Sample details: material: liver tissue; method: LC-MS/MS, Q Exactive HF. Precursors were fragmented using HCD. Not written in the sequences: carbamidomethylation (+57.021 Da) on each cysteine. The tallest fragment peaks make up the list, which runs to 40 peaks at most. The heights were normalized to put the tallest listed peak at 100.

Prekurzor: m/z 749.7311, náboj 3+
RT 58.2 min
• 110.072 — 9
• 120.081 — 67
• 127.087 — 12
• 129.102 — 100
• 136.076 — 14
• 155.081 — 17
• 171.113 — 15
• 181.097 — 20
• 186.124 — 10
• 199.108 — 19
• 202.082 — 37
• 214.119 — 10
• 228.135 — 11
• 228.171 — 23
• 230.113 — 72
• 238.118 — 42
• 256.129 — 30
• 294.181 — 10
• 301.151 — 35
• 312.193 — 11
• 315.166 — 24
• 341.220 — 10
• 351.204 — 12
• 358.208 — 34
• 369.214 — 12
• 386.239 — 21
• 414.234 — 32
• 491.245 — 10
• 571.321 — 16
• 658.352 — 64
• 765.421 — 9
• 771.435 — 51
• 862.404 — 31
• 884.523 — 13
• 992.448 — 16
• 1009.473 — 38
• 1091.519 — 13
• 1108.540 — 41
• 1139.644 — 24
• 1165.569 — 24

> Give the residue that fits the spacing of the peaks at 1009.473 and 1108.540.
Measured gap 99.067 versus residue mass 99.068: a match to valine (V).

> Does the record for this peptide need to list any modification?
No.

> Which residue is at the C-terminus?
Asparagine, i.e. N.

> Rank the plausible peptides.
{"VKGYENGNFVGPTIISNVKPN": "99%"}

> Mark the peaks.
120.081 imm. F, 127.087 internal GP-CO, 136.076 imm. Y, 155.081 internal GP, 171.113 internal PT-CO, 181.097 internal PT-H2O, 186.124 internal KG, 199.108 internal PT, 202.082 internal SN, 214.119 internal NV, 228.171 b2, 230.113 y2, 238.118 internal GPT-H2O, 256.129 internal GPT, 294.181 internal PTI-H2O, 301.151 internal SNV, 312.193 internal PTI, 315.166 internal ISN, 358.208 y3, 369.214 internal GPTI, 414.234 internal ISNV, 571.321 y5, 658.352 y6, 771.435 y7, 862.404 b8, 884.523 y8, 992.448 b9-NH3, 1009.473 b9, 1091.519 b10-NH3, 1108.540 b10, 1139.644 y11, 1165.569 b11

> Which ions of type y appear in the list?
y2, y3, y5, y6, y7, y8 and y11.